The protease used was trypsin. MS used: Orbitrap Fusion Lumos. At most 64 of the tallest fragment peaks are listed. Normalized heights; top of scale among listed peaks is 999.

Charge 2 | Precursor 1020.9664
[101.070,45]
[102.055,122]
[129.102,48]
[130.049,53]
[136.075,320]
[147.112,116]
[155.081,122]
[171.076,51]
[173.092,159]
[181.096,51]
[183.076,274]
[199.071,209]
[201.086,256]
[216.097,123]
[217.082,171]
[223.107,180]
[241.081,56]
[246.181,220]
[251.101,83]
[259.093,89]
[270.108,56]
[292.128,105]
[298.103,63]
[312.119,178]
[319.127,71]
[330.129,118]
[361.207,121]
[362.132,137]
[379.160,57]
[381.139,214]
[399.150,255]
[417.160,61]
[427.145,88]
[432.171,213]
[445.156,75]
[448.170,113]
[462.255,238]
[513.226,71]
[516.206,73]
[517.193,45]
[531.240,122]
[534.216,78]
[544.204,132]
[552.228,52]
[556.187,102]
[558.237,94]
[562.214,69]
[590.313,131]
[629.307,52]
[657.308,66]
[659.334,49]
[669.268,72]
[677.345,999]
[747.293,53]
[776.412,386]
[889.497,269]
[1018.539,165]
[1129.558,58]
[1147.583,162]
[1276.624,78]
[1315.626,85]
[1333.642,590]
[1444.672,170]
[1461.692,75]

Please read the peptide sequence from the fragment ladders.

A precursor at m/z 1020.9664 with charge 2+ means a neutral mass of 2039.918 Da.

Reading from the C-terminal end, the y series starts at water plus a proton (19.018):
y1 147.112: +128.094 = K
y2 246.181: +99.069 = V
y3 361.207: +115.026 = D
y4 462.255: +101.048 = T
y5 590.313: +128.058 = Q
y6 677.345: +87.032 = S
y7 776.412: +99.067 = V
y8 889.497: +113.085 = L/I
y9 1018.539: +129.042 = E
y10 1147.583: +129.044 = E
y11 1276.624: +129.041 = E
y12 1333.642: +57.018 = G
y13 1461.692: +128.050 = Q
From the end of the y ladder to the whole peptide (MH+): 579.23 = an unassigned stretch

Here is the b series, read from the N-terminus and starting from a proton (1.007):
b2 201.086: +200.079 = possibly A + E (order not shown)
b3 330.129: +129.043 = E
b4 417.160: +87.031 = S

The complement of y 1461.692 lies 163.08 from b 417.160: Y

Putting the steps together: {200.079}ESYQGEEELVSQTDVK. This is not a full sequence. Mass does not tell L from I, so L stands for either.

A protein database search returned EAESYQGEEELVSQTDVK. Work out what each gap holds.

EA accounts for the 200.079 gap (calc. 200.080).
Whole peptide: calculated 2039.917 Da, measured 2039.918.

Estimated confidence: high, 99%
Peaks accounted for:
677.35,y6
1333.64,y12
776.41,y7
136.08,imm. Y
183.08,b2-H2O
889.50,y8
201.09,b2
399.15,b4-H2O
462.26,y4
246.18,y2
432.17,internal SQTD
199.07,internal ES-H2O
223.11,internal SY-CO
312.12,b3-H2O
217.08,internal ES
1444.67,y13-NH3
1018.54,y9
1147.58,y10
173.09,a2
590.31,y5
216.10,internal SQ
102.06,a1
361.21,y3
330.13,b3
147.11,y1
292.13,internal YQ
259.09,internal EE
1315.63,y12-H2O
251.10,internal SY
1276.62,y11
445.16,internal GEEE
1461.69,y13
562.21,b5-H2O
417.16,b4
379.16,internal SYQ
241.08,internal EE-H2O
747.29,b7-H2O
659.33,y6-H2O
129.10,y1-H2O
101.07,imm. Q